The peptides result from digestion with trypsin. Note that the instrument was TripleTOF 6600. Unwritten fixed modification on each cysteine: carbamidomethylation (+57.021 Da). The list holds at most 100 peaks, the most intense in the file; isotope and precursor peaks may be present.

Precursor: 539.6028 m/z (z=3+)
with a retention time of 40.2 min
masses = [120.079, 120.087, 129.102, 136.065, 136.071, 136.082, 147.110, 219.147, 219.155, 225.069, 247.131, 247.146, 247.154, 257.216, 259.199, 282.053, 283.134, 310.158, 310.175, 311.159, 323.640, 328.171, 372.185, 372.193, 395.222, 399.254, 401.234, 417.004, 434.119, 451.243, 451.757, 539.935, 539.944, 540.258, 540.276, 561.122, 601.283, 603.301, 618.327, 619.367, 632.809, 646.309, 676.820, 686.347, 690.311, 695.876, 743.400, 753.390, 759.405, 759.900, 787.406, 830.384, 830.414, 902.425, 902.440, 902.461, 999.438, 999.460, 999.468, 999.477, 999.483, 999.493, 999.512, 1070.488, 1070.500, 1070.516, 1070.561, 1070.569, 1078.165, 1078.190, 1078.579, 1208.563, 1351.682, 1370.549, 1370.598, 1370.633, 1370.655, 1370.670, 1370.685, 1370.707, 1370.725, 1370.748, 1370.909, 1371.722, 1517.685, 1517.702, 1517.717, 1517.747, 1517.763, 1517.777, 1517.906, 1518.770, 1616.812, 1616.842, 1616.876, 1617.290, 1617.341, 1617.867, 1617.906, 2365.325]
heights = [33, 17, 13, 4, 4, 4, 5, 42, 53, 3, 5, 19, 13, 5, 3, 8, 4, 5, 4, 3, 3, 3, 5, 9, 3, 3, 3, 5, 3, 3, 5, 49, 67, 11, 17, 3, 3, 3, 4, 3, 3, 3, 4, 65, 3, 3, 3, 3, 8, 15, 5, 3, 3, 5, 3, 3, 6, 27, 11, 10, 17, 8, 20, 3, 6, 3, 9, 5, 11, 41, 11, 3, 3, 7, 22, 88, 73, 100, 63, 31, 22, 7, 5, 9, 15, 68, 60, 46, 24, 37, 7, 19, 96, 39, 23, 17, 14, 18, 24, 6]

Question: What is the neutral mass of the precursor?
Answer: 1615.787 Da, the result of (m/z minus 1.00728) times 3.

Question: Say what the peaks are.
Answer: 147.11 [y1]; 310.18 [y2]; 787.41 [y6]; 902.43 [y7]; 999.48 [y8]; 1070.52 [y9]; 1370.66 [y12]; 1517.72 [y13]; 247.15 [b2]; 618.33 [b6]; 830.41 [b8]; 129.10 [y1-H2O]; 676.82 [y12-H2O++]; 219.15 [a2]; 120.08 [imm. F]

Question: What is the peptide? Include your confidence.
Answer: VFGDKAPDSYNIYK
Conf.: 0.99

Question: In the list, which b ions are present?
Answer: b2, b6 and b8.